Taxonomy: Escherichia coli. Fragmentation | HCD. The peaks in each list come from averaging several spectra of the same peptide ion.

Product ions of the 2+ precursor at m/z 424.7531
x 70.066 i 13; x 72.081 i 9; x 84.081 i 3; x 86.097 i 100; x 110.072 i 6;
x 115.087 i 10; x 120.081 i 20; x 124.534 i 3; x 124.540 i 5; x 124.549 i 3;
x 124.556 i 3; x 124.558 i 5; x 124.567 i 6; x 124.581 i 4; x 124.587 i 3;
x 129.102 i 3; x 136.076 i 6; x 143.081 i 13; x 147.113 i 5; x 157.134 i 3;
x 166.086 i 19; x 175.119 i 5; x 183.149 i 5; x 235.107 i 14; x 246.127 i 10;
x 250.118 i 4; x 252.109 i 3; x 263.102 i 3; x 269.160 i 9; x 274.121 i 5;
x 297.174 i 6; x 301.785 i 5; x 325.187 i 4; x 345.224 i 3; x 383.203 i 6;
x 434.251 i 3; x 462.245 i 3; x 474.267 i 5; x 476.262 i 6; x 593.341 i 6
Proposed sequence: AALPLNHL
Match confidence: confident
Modified residues: none | Chemical formula: C39H65N11O10 | Calculated mass: 847.4916 Da | Bond coverage: 4 of 7 | Species: Escherichia coli | Order not fixed by the main ion series: P4-L5, H7-L8
Ions assigned:
x 70.066 i 13 annotation imm P; x 72.081 i 9 annotation unassigned; x 84.081 i 3 annotation unassigned; x 86.097 i 100 annotation imm L/I; x 110.072 i 6 annotation imm H;
x 115.087 i 10 annotation a2; x 120.081 i 20 annotation unassigned; x 124.534 i 3 annotation unassigned; x 124.540 i 5 annotation unassigned; x 124.549 i 3 annotation unassigned;
x 124.556 i 3 annotation unassigned; x 124.558 i 5 annotation unassigned; x 124.567 i 6 annotation unassigned; x 124.581 i 4 annotation unassigned; x 124.587 i 3 annotation unassigned;
x 129.102 i 3 annotation unassigned; x 136.076 i 6 annotation unassigned; x 143.081 i 13 annotation b2; x 147.113 i 5 annotation unassigned; x 157.134 i 3 annotation unassigned;
x 166.086 i 19 annotation unassigned; x 175.119 i 5 annotation unassigned; x 183.149 i 5 annotation unassigned; x 235.107 i 14 annotation unassigned; x 246.127 i 10 annotation unassigned;
x 250.118 i 4 annotation unassigned; x 252.109 i 3 annotation int NH; x 263.102 i 3 annotation unassigned; x 269.160 i 9 annotation y2; x 274.121 i 5 annotation unassigned;
x 297.174 i 6 annotation y5++; x 301.785 i 5 annotation unassigned; x 325.187 i 4 annotation int PLN; x 345.224 i 3 annotation unassigned; x 383.203 i 6 annotation y3;
x 434.251 i 3 annotation unassigned; x 462.245 i 3 annotation int PLNH; x 474.267 i 5 annotation unassigned; x 476.262 i 6 annotation unassigned; x 593.341 i 6 annotation y5